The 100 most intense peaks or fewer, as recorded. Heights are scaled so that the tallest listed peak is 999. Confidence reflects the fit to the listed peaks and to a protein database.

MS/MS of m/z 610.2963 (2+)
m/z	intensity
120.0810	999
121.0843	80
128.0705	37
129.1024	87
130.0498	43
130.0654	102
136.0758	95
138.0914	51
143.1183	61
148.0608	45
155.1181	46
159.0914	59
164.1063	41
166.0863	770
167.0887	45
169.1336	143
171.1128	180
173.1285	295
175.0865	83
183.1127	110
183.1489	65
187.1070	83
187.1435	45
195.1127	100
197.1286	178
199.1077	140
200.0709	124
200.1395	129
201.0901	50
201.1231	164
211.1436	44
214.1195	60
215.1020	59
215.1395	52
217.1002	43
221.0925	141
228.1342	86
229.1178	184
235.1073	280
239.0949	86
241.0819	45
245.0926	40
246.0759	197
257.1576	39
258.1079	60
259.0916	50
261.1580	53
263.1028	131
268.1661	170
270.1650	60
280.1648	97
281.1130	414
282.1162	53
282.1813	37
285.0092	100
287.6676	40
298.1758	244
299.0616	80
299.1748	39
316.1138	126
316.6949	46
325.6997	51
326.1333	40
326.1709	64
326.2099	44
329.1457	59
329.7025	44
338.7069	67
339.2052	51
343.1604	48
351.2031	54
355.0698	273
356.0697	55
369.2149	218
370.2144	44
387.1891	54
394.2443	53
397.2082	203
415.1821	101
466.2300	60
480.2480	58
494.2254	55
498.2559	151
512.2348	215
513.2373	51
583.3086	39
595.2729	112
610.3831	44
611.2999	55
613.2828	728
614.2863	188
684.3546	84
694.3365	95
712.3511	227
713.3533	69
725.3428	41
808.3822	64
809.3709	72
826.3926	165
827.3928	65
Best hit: TPVAEDVNIDF
Match probability: 99%
Lower-ranked matches: nothing close
Elemental formula: C54H82N12O20; Calculated monoisotopic mass: 1218.5768 Da; Precursor mass error: +1.0 ppm; Intensity explained: 65%; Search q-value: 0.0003; Protein match: AAA ATPase (AA0117_g7251, A0A177DV76); Protein positions: 682-692; Cleavage: one end was not made by the enzyme; Residues whose order the peaks leave open: T1-P2
What each peak is: 166.0863: y1, 281.1130: y2, 199.1077: b2, 298.1758: b3, 369.2149: b4, 498.2559: b5, 613.2828: b6, 712.3511: b7, 826.3926: b8, 263.1028: y2-H2O, 280.1648: b3-H2O, 351.2031: b4-H2O, 480.2480: b5-H2O, 595.2729: b6-H2O, 694.3365: b7-H2O, 808.3822: b8-H2O, 809.3709: b8-NH3, 171.1128: a2, 684.3546: a7, 169.1336: PV-CO internal, 187.1070: DV-CO internal, 197.1286: PV internal, 200.1395: NI-CO internal, 201.1231: ID-CO internal, 214.1195: VN internal, 215.1020: DV internal, 228.1342: NI internal, 229.1178: ID internal, 268.1661: PVA internal, 316.1138: AED internal, 329.1457: DVN internal, 343.1604: NID internal, 397.2082: PVAE internal, 415.1821: VAED internal, 512.2348: PVAED internal, 611.2999: PVAEDV internal, 120.0810: imm F, 121.0843: imm F iso1, 167.0887: y1 iso1, 282.1162: y2 iso1, 370.2144: b4 iso1, 513.2373: PVAED internal iso1, 614.2863: b6 iso1, 713.3533: b7 iso1, 827.3928: b8 iso1

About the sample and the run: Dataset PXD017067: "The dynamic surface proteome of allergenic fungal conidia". The sample: organism: Alternaria alternata; material: resting conidia. Peptides were generated by digestion with trypsin. Instrument = Q Exactive.